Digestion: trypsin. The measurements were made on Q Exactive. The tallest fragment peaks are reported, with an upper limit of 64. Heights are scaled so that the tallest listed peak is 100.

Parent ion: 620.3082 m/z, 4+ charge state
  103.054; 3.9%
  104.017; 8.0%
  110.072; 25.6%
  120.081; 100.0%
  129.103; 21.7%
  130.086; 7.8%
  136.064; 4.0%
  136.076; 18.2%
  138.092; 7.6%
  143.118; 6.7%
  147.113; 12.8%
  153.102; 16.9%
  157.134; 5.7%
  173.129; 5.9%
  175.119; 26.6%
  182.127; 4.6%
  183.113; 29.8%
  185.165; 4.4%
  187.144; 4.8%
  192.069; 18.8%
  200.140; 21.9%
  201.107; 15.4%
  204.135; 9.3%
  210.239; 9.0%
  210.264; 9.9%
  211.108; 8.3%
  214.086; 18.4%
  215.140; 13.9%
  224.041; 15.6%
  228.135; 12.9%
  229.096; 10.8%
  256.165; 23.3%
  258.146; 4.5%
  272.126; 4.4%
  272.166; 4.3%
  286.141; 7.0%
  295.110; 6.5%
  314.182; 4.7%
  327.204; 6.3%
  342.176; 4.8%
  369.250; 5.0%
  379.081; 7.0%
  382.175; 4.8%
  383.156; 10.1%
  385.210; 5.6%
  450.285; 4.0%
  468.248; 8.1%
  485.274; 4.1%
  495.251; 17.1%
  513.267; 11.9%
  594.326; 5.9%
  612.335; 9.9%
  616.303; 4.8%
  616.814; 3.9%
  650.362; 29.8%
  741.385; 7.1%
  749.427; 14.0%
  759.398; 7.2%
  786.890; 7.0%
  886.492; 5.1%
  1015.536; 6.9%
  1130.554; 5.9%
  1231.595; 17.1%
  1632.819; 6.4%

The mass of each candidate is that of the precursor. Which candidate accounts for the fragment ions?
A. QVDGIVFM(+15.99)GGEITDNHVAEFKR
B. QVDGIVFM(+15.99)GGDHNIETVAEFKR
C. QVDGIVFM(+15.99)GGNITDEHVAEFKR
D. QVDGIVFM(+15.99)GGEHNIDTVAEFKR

C, which is QVDGIVFM(+15.99)GGNITDEHVAEFKR. b and y ions matched to peaks: 10 for A, 9 for B, 14 for C and 9 for D.

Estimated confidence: 0.99
Fragment assignments: 110.072 is imm H; 120.081 is imm F; 175.119 is y1; 187.144 is internal IT-28; 200.140 is a2; 211.108 is b2-17; 215.140 is internal IT; 228.135 is b2; 272.126 is internal VDG; 286.141 is internal DGI; 295.110 is internal FM(+15.99); 342.176 is internal GGNI; 382.175 is b4-18; 383.156 is b4-17; 385.210 is internal VDGI; 450.285 is y3; 485.274 is a5; 495.251 is b5-18; 513.267 is b5; 594.326 is b6-18; 612.335 is b6; 616.303 is y10^2; 650.362 is y5; 741.385 is b7-18; 749.427 is y6; 759.398 is b7; 786.890 is y14^2; 886.492 is y7; 1015.536 is y8; 1130.554 is y9; 1231.595 is y10